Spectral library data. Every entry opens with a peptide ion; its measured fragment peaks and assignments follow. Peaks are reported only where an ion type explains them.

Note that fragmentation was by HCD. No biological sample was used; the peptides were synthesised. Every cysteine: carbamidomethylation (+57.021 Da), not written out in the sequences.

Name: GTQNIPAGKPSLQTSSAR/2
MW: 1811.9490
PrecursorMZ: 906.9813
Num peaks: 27
228.13 2 internal NI
243.11 2 internal QN
287.14 2 b3
354.21 13 internal PAGK
384.15 3 b4-NH3
401.18 15 b4
420.22 5 y4
486.27 13 a5
496.25 4 b5-H2O
497.24 16 b5-NH3
514.26 26 b5
521.27 3 y5
649.32 3 y6
650.35 28 y13 2+
682.35 2 b7
706.90 5 y14 2+
763.91 5 y15 2+
827.95 3 y16 2+
867.46 3 b9
897.99 8 p-H2O 2+
898.48 14 p-NH3 2+
946.50 30 y9
1074.58 2 y10
1131.61 4 y11
1202.64 2 y12
1282.67 3 y13-NH3
1299.70 100 y13
Conf.: 99%